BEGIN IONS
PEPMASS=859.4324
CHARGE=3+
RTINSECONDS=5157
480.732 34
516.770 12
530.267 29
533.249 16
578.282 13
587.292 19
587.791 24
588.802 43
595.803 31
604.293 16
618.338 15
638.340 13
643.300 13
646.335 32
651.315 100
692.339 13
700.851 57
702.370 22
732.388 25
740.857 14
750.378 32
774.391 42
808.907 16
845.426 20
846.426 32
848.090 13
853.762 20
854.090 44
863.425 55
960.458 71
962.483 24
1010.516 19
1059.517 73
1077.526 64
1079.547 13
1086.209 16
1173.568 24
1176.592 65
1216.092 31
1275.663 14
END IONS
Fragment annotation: 604.293 y5, 732.388 y6 +K, 863.425 y7 +M, 962.483 y8 +V, 1077.526 y9 +D, 1176.592 y10 +V, 588.802 y10++, 1275.663 y11 +V, 638.340 y11++, 702.370 y12++ +Q, 808.907 y14++ +VN, 1079.547 y19++, 533.249 b4, 646.335 b5 +L, 774.391 b6 +Q, 845.426 b7 +A, 960.458 b8 +D, 480.732 b8++, 1059.517 b9 +V, 530.267 b9++, 1173.568 b10 +N, 587.292 b10++, 651.315 b11++ +Q, 700.851 b12++ +V, 750.378 b13++ +V, 578.282 b10-H2O++, 692.339 b12-NH3++, 618.338 a5, 853.762 precursor-NH3+++, 587.791 b10++ isotope, 854.090 precursor-NH3+++ isotope
Best match: RFDNLQADVNQVVDVMKDNLDK, confident
Mods: none
Elemental formula: C109H178N32O38S
Mass error: +2.1 ppm
Cleavages seen: 15 of 21
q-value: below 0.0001
Order taken from the database: R1-D3, D18-K22

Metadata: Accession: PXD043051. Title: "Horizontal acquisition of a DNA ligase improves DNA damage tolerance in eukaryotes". The biological material was derived from Adineta vaga. Cleaved with trypsin. Instrument for these spectra: timsTOF Pro.